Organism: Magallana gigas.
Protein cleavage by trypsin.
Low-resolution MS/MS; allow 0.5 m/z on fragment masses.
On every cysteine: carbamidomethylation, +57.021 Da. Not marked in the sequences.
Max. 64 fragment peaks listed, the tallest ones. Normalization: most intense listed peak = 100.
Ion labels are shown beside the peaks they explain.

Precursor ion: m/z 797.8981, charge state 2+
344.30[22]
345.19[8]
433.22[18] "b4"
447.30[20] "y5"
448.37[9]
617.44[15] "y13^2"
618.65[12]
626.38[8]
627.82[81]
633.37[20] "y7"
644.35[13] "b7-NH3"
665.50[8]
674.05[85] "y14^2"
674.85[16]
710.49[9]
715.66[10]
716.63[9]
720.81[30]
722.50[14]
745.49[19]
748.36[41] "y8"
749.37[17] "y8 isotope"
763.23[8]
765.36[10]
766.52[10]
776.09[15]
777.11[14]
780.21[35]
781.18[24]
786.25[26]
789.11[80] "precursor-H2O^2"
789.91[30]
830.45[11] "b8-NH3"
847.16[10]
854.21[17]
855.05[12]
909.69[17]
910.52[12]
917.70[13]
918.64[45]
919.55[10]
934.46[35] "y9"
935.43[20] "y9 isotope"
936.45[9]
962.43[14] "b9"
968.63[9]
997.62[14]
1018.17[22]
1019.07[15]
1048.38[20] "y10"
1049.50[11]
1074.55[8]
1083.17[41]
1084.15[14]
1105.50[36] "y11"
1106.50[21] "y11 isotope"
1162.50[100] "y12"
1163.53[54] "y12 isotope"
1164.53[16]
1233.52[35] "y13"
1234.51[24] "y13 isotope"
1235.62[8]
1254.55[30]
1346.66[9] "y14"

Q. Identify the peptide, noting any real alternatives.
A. FTLAGGNWDSVSAAAK (confidence 99%)